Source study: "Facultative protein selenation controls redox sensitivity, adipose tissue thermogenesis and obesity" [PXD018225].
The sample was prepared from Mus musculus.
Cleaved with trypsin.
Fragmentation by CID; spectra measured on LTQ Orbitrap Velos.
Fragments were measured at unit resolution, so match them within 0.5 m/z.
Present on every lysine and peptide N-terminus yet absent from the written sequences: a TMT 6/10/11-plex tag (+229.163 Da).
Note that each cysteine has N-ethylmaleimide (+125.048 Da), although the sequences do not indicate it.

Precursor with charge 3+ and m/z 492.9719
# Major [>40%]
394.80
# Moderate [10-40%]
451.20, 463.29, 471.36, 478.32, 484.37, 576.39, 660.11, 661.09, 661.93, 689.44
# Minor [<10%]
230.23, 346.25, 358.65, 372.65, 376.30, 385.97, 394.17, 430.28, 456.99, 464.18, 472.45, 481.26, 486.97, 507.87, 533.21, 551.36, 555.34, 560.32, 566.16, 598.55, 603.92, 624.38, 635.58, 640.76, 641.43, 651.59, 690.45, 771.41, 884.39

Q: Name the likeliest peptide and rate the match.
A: RWTDLLSK
Probability correct: 99%

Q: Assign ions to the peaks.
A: 376.30 y1, 394.80 b4^2, 451.20 b5^2, 463.29 y2, 464.18 y2 isotope, 486.97 prec-H2O^3, 507.87 b6^2, 551.36 b7^2, 555.34 b2-NH3, 576.39 y3, 689.44 y4, 690.45 y4 isotope, 771.41 b4-NH3

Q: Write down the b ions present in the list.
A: b4, b5, b6 and b7.

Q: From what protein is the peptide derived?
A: Microtubule-actin cross-linking factor 1, isoforms 6/7 (Macf1, Q69ZZ9), residues 1246 to 1253.